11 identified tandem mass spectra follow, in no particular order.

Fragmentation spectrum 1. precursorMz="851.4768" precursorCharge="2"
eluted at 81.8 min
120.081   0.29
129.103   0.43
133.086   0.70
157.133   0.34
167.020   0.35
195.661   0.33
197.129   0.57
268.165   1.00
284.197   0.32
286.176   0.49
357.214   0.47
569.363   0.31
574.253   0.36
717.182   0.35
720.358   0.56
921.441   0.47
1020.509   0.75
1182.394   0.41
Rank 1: LTALAVLVNSPFEAEK
Conf.: 0.85
Not ruled out: none in contention
Precursor error: +2.4 ppm
Intensity explained: 71%
Marked peaks: 120.08 = immonium F, 129.10 = y1-18, 197.13 = b2-18, 268.17 = b3-18, 284.20 = int. LAV, 286.18 = b3, 357.21 = int. TALA, 569.36 = b6, 574.25 = int. PFEAE, 720.36 = y6, 921.44 = y8, 1020.51 = y9

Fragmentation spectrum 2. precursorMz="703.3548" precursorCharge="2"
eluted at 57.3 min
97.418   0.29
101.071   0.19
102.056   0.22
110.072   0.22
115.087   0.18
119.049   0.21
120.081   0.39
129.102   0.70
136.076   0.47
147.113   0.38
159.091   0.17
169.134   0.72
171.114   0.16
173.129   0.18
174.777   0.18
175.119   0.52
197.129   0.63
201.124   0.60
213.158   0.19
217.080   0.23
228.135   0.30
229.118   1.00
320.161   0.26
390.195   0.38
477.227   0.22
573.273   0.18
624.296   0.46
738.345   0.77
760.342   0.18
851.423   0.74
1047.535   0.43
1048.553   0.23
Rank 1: IDEPVLNFSGGEK via the M+1 peak
Conf.: 0.99
Not ruled out: none in contention
Intensity explained: 68%
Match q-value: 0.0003
Marked peaks: 102.06 = immonium E, 120.08 = immonium F, 129.10 = y1-18, 147.11 = y1, 169.13 = int. PV-28, 197.13 = int. PV, 201.12 = a2, 213.16 = int. VL, 228.14 = int. LN, 229.12 = b2, 390.20 = y4, 477.23 = y5, 624.30 = y6, 738.35 = y7, 851.42 = y8, 1047.54 = y10

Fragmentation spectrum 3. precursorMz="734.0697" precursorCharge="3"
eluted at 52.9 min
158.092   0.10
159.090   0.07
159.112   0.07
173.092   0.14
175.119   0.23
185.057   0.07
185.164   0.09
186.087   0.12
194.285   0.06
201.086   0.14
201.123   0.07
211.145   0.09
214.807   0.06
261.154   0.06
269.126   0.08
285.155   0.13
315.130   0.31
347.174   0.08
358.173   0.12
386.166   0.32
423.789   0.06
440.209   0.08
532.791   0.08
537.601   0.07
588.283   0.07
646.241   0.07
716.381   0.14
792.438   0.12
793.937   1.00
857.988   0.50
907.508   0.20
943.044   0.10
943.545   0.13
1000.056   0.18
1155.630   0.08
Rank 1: AENAVKPLIAERNYAEALAR via the M+1 peak
Conf.: 0.90
Not ruled out: none in contention
Intensity explained: 73%
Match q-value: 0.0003
Marked peaks: 158.09 = y1-17, 173.09 = a2, 175.12 = y1, 186.09 = int. NA, 201.09 = b2, 211.15 = int. PL, 285.16 = int. NAV, 315.13 = b3, 358.17 = a4, 386.17 = b4, 588.28 = y10-17^2+, 793.94 = y14^2+, 857.99 = y15^2+, 907.51 = y16^2+, 943.04 = y17^2+, 943.55 = y17^2+ 13C, 1000.06 = y18^2+

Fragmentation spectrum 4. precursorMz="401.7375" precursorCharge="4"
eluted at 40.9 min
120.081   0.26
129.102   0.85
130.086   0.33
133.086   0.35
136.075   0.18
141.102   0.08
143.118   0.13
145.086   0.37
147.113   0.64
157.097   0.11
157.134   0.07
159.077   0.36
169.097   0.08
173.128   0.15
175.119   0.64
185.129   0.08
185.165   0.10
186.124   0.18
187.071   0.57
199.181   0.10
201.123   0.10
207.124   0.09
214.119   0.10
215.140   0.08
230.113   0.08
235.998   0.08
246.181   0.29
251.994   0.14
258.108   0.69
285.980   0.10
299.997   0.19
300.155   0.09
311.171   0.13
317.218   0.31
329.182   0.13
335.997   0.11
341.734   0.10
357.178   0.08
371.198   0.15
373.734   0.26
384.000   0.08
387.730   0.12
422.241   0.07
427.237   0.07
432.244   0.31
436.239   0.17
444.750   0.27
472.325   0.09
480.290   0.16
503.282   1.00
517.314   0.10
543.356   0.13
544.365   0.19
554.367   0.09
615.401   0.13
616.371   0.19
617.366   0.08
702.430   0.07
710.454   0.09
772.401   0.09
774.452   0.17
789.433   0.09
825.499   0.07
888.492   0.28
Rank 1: KKM[+15.9949]LTGVNVLADAVK via the M+1 peak
Conf.: 0.99
Not ruled out: none in contention
Intensity explained: 47%
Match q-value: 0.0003
Marked peaks: 129.10 = b2^2+, 130.09 = y1-17, 147.11 = y1, 246.18 = y2, 258.11 = int. ADA, 300.16 = int. LAD, 317.22 = y3, 357.18 = int. ADAV, 387.73 = b7^2+, 432.24 = y4, 436.24 = b8-17^2+, 444.75 = b8^2+, 503.28 = y5, 517.31 = b4, 554.37 = b5-64, 616.37 = y6, 710.45 = b7-64, 774.45 = b7, 888.49 = b8

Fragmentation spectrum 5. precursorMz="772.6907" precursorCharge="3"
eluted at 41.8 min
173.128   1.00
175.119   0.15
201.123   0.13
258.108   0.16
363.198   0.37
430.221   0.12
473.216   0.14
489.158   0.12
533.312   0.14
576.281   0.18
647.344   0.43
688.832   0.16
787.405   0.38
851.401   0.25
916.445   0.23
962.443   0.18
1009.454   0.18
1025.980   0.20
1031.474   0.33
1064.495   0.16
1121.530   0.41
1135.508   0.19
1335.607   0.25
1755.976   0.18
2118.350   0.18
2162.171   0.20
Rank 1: SIQEYRDTAGVDEGM[+15.9949]NGLSTR via the M+1 peak
Conf.: 0.90
Not ruled out: none in contention
Intensity explained: 71%
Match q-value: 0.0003
Marked peaks: 173.13 = a2, 175.12 = y1, 201.12 = b2, 258.11 = int. QE, 363.20 = y3, 533.31 = y5, 647.34 = y6, 787.41 = y8-64, 851.40 = y8, 916.45 = y9-64, 962.44 = y9-18, 1031.47 = y10-64, 1064.50 = b9, 1121.53 = b10, 1335.61 = b12

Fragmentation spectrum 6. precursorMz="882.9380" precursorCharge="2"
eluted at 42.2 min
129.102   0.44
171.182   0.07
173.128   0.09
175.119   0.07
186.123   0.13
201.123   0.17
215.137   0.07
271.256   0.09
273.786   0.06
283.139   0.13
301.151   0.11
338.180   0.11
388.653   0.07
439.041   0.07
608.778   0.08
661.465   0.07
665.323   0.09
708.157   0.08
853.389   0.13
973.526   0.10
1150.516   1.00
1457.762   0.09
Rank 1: VTIDGKPAEMGPTEYR via the M+1 peak
Conf.: 0.90
Not ruled out: none in contention
Intensity explained: 60%
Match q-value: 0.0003
Marked peaks: 173.13 = a2, 175.12 = y1, 186.12 = int. GK, 201.12 = b2, 215.14 = int. TI, 301.15 = int. DGK, 338.18 = y2, 665.32 = y5, 853.39 = y7, 1150.52 = y10

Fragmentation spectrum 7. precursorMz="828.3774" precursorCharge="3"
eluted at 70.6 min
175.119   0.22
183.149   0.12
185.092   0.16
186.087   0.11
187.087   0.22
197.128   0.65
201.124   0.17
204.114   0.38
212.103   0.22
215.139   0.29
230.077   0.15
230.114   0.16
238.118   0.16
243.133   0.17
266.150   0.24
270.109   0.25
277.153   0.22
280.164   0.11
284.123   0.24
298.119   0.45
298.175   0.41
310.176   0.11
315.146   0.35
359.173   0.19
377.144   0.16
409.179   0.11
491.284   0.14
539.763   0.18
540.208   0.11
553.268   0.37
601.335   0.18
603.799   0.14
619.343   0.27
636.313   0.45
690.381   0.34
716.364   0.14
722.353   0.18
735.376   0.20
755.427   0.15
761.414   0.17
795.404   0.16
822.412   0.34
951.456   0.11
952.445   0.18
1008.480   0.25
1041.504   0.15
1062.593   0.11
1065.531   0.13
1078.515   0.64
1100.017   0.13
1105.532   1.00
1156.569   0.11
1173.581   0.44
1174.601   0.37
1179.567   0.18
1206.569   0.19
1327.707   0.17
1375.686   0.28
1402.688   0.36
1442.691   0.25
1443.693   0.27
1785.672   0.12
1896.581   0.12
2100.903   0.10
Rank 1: WQFGGDYGQPGDPNFVKDYYK via the M+2 peak
Conf.: 0.90
Not ruled out: none in contention
Intensity explained: 17%
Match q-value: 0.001
Marked peaks: 298.12 = b2-17, 310.18 = y2, 315.15 = b2, 636.31 = y10-17^2+, 716.36 = y5, 1156.57 = y9-17, 1173.58 = y9, 1442.69 = y12, 1443.69 = y12 13C

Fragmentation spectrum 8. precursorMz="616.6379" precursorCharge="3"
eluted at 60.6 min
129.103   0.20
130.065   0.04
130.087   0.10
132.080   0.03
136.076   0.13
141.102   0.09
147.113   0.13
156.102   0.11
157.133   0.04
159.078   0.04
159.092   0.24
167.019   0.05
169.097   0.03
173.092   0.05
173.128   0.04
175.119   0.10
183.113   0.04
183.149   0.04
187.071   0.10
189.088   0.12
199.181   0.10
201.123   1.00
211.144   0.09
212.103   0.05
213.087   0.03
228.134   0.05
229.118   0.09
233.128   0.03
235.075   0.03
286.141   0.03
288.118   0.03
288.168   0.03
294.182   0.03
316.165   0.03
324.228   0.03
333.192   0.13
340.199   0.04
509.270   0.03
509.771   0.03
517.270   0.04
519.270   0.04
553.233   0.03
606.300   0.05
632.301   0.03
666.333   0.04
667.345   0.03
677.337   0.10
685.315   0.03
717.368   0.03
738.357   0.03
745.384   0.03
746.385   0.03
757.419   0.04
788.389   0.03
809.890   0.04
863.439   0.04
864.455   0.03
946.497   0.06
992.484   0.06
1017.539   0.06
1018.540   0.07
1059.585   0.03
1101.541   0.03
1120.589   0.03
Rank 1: DIGETPNKESVASWWK via the M+1 peak
Conf.: 0.99
Not ruled out: none in contention
Intensity explained: 57%
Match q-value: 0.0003
Marked peaks: 129.10 = y1-18, 130.09 = y1-17, 147.11 = y1, 159.08 = int. AS, 159.09 = immonium W, 187.07 = int. GE, 201.12 = a2, 212.10 = int. PN, 229.12 = b2, 286.14 = b3, 288.12 = int. GET, 316.17 = y2-17, 333.19 = y2, 340.20 = int. PNK, 519.27 = y3, 606.30 = y4, 666.33 = y11^2+, 677.34 = y5, 809.89 = y14^2+, 863.44 = y7, 992.48 = y8, 1120.59 = y9

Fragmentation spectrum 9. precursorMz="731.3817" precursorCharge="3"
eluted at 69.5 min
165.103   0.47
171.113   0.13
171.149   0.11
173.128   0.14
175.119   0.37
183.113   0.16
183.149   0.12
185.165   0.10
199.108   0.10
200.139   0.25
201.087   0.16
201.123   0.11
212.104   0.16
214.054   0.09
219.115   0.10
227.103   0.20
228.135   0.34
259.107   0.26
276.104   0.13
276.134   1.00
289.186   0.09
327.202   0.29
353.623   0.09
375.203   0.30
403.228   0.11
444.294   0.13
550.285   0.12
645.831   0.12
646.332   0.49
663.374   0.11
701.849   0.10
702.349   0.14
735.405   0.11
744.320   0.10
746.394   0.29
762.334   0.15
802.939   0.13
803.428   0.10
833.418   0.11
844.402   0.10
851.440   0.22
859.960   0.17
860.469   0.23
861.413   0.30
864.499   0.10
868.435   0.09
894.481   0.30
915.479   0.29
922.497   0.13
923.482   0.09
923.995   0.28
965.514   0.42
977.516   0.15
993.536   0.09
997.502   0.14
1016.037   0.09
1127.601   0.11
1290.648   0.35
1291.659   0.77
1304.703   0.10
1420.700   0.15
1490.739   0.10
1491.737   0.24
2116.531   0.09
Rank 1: FQVVQVAEPSEDKALLMMR via the M+1 peak
Conf.: 0.90
Not ruled out: none in contention
Intensity explained: 39%
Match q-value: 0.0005
Marked peaks: 175.12 = y1, 259.11 = b2-17, 276.13 = b2, 327.20 = int. QVV, 375.20 = b3, 550.29 = y4, 645.83 = y11^2+, 646.33 = y5-17, 663.37 = y5, 701.85 = y12-17^2+, 702.35 = y12-17^2+ 13C, 977.52 = y8, 1290.65 = y11, 1291.66 = y11 13C, 1490.74 = y13, 1491.74 = y13 13C

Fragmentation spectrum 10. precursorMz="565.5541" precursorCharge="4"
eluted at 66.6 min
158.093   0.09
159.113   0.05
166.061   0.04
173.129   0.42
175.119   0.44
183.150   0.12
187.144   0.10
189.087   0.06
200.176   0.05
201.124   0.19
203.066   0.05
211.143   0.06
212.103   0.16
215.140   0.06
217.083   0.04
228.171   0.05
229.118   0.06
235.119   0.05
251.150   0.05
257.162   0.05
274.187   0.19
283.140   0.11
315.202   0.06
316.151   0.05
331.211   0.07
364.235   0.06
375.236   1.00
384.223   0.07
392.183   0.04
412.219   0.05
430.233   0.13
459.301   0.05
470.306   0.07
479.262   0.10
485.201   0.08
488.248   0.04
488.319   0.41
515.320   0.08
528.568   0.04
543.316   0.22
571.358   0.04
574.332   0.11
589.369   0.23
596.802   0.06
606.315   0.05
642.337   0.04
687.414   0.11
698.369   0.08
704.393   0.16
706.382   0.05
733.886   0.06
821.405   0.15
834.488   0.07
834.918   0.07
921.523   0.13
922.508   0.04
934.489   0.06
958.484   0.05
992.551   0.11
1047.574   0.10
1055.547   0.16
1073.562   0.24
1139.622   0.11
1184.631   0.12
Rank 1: KVSDLYDLIHPNASDTLTVR via the M+2 peak
Conf.: 0.99
Not ruled out: none in contention
Intensity explained: 83%
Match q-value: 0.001
Marked peaks: 158.09 = y1-17, 173.13 = int. TV-28, 175.12 = y1, 187.14 = int. TL-28, 189.09 = int. DT-28, 200.18 = a2, 201.12 = int. TV, 203.07 = int. SD, 211.14 = b2-17, 212.10 = int. PN, 215.14 = int. TL, 217.08 = int. DT, 228.17 = b2, 229.12 = int. DL, 235.12 = int. HP, 251.15 = int. IH, 257.16 = y2-17, 274.19 = y2, 283.14 = int. PNA, 315.20 = b3, 316.15 = int. SDL, 364.24 = int. LIH, 375.24 = y3, 392.18 = int. DLY, 412.22 = b4-18, 430.23 = b4, 470.31 = y4-18, 479.26 = int. DLIH, 485.20 = int. PNASD, 488.32 = y4, 515.32 = a5, 543.32 = b5, 571.36 = y5-18, 589.37 = y5, 596.80 = y11-18^2+, 698.37 = b12^2+, 704.39 = y6, 706.38 = b6, 733.89 = b13^2+, 821.41 = b7, 834.92 = b15^2+, 934.49 = b8, 1047.57 = b9, 1055.55 = y10-18, 1073.56 = y10, 1184.63 = b10

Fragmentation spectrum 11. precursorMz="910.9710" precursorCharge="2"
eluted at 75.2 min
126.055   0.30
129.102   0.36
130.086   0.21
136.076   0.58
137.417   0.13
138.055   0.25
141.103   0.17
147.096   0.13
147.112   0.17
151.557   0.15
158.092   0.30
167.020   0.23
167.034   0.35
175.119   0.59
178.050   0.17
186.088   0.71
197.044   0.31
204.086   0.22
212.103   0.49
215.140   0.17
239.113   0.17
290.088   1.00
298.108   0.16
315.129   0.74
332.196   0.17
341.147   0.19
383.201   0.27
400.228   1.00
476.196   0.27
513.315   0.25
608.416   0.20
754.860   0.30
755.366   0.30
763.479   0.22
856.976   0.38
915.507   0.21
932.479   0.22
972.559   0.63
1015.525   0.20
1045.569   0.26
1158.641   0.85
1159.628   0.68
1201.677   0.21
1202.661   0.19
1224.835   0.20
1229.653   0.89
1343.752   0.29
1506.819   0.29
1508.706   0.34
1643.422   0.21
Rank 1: NAEYLAGEGAAFLLPQR via the M+1 peak
Conf.: 0.99
Not ruled out: none in contention
Intensity explained: 41%
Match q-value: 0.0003
Marked peaks: 136.08 = immonium Y, 158.09 = a2, 175.12 = y1, 186.09 = b2, 298.11 = b3-17, 315.13 = b3, 332.20 = int. AFL, 383.20 = y3-17, 400.23 = y3, 513.32 = y4, 972.56 = y9, 1158.64 = y11, 1229.65 = y12

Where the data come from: Cleaved with trypsin. Mass spectrometer: Q Exactive. Fragmentation method: HCD.